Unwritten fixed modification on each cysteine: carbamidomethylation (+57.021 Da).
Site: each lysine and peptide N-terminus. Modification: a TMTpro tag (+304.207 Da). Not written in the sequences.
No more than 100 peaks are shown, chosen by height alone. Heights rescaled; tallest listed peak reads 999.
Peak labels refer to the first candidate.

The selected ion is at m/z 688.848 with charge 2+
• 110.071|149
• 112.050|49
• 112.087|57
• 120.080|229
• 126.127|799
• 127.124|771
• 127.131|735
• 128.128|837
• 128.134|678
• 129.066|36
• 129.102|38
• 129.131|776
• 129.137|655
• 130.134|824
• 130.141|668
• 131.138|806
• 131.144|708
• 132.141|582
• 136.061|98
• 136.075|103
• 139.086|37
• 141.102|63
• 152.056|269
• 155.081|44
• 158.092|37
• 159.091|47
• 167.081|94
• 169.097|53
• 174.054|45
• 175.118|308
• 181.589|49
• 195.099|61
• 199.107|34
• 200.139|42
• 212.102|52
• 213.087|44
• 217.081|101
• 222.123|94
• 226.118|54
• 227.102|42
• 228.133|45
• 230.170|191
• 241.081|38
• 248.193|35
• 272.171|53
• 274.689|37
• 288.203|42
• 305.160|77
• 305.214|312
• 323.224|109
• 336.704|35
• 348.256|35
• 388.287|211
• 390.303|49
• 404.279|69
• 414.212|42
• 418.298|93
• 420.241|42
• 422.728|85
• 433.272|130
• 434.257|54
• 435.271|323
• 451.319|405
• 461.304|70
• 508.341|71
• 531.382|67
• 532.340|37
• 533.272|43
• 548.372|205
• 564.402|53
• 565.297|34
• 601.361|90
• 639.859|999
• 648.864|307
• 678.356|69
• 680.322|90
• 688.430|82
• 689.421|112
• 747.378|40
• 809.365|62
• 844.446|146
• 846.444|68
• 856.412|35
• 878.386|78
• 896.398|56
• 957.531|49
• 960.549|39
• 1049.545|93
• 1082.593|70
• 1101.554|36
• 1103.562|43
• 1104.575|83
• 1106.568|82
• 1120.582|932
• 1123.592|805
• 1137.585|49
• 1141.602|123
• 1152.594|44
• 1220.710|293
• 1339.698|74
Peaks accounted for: 175.118 y1 +R; 435.271 y3 +LF; 678.356 y6 +AGD; 433.272 b1 +Q; 532.340 b2 +V; 158.092 y1-NH3; 305.160 y2-NH3; 533.272 y4-NH3; 747.378 y7-H3PO4; 846.444 y8-H3PO4; 601.361 b3-H3PO4; 844.446 b6-H3PO4; 957.531 b7-H3PO4; 639.859 prec-H3PO4^2; 112.087 imm(R-NH3); 120.080 imm(F); 305.214 intact tag; 126.127 reporter ion; 127.124 reporter ion; 127.131 reporter ion; 128.128 reporter ion; 128.134 reporter ion; 129.131 reporter ion; 129.137 reporter ion; 130.134 reporter ion; 130.141 reporter ion; 131.138 reporter ion; 131.144 reporter ion; 132.141 reporter ion
Call: QVS(+79.97)AGDLFR - 99%
PTMs: phosphorylation on S3
Elemental formula: C51[13C]7H95N14[15N]2O20P
Calculated mass: 1375.6822 Da
Cleavages seen: 5 of 8
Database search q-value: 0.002
Protein match: Epiplakin (Eppk1, Q8R0W0)
Residues: 1535-1543
Protein's organism: Mus musculus
Neutral mass: 1375.681 Da
Order not fixed by the main ion series: A4-D6, L7-F8

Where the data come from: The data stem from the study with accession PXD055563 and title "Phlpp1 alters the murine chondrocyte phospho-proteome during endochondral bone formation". Source species: Mus musculus. Sample details: material: chondrocytes; extract: phosphopeptide enriched (Fe-NTA); fraction: 08. Enzymatic digestion was performed using trypsin. What were the spectra measured on? Orbitrap Fusion Lumos.